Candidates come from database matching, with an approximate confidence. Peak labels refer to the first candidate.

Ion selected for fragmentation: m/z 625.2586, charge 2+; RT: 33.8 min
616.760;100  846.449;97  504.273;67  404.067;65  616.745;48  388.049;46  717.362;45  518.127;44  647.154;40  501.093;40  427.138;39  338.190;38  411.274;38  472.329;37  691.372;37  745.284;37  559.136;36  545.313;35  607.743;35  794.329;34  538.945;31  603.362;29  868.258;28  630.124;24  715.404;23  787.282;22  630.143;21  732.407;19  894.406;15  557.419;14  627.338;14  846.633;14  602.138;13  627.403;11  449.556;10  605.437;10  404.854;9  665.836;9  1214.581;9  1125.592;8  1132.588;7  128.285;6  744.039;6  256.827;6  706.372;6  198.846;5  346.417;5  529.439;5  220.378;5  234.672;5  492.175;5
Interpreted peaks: 472.329 y4 | 603.362 y5 +M | 732.407 y6 +E | 846.449 y7 +N | 404.067 b2 +C[Carbamidomethyl]Y[Phospho] | 647.154 b4 +NE | 630.124 b4-NH3 | 616.745 prec-NH3²⁺
Interpretation: C[Carbamidomethyl]Y[Phospho]NEMALIR (99%)
Calculated mass: 1248.5032 Da | Backbone bonds with an ion: 4 of 8 | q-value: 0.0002 | Precursor neutral mass: 1248.503 Da | Order not fixed by the main ion series: C1-Y2, A6-R9

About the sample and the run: The sample was prepared from Homo sapiens. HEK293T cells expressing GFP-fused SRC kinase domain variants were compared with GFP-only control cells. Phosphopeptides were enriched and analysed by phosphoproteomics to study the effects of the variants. Sample details: strain: HEK293T; material: cell lysate; extract: TiO2 phosphopeptide enrichment. Digestion of the proteins employed trypsin.